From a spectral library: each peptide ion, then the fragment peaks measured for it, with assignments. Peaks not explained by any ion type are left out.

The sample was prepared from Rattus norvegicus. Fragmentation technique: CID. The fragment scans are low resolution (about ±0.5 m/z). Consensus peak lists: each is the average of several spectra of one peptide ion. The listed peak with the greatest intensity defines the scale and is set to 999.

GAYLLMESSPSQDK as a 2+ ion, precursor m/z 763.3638
262.3 56 y2
405.2 71 b4
518.2 144 b5
556.2 59 y5-H2O
574.3 999 y5
575.3 90 y5 13C
649.3 215 b6
661.3 844 y6
662.3 113 y6 13C
699.2 74 y12^2+
730.4 100 y7-H2O
748.4 386 y7
749.5 92 y7 13C
754.6 219 precursor-H2O^2+
778.2 135 b7
779.3 54 b7 13C
859.3 59 y8-H2O
865.3 541 b8
866.2 106 b8 13C
877.3 283 y8
878.4 60 y8 13C
934.3 259 b9-H2O
952.3 485 b9
953.4 84 b9 13C
990.5 69 y9-H2O
1008.4 369 y9
1009.4 79 y9 13C
1121.5 127 y10
1136.3 55 b11
1264.4 158 b12
1379.5 84 b13
How sure: 0.99

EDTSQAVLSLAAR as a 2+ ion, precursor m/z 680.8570
246.3 149 y2
317.3 260 y3
346.1 57 b3
430.4 337 y4
517.4 725 y5
543.2 102 b5-H2O
561.2 98 b5
614.2 417 b6-H2O
630.4 999 y6
632.3 141 b6
713.3 471 b7-H2O
729.5 512 y7
731.2 217 b7
800.5 486 y8
826.3 270 b8-H2O
844.4 287 b8
903.5 77 a9
913.3 203 b9-H2O
928.5 118 y9
931.4 108 b9
1015.6 115 y10
1026.6 70 b10-H2O
1044.5 79 b10
1115.4 160 b11
1186.4 144 b12
How sure: 0.99